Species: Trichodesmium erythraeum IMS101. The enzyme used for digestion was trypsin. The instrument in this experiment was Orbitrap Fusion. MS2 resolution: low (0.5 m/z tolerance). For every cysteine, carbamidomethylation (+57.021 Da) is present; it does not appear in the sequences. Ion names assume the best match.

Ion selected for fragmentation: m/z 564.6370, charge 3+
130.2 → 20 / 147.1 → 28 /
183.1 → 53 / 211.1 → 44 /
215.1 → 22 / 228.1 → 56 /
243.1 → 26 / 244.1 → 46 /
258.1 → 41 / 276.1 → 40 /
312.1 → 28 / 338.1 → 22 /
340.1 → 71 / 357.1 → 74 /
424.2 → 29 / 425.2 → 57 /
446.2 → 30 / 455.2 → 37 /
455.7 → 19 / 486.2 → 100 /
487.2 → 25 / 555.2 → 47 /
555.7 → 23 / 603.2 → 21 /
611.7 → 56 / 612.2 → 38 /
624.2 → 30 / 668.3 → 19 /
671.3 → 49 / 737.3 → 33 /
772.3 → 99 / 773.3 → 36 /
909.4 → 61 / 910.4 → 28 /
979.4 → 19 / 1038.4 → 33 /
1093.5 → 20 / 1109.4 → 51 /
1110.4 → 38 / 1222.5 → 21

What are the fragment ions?
147.1 (y1), 276.1 (y2), 486.2 (y4), 671.3 (y6), 772.3 (y7), 909.4 (y8), 455.2 (y8(2+)), 1038.4 (y9), 1109.4 (y10), 555.2 (y10(2+)), 1222.5 (y11), 611.7 (y11(2+)), 668.3 (y12(2+)), 228.1 (b2), 357.1 (b3), 340.1 (b3-17), 446.2 (y12(3+) or y8-18(2+)), 487.2 (y4 iso1), 910.4 (y8 iso1), 1110.4 (y10 iso1)

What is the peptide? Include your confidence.
LNELLAEHTGQPLEK
Certainty: 99%

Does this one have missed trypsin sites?
No missed sites.

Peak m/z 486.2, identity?
The identity of the m/z 486.2 peak is y4: the last 4 residues (PLEK), charge 1+.

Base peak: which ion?
mz=486.2; ion=y4; description=the last 4 residues (PLEK), charge 1+

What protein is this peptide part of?
ATP-dependent Clp protease proteolytic subunit (clpP, Q118P5), residues 175 to 189.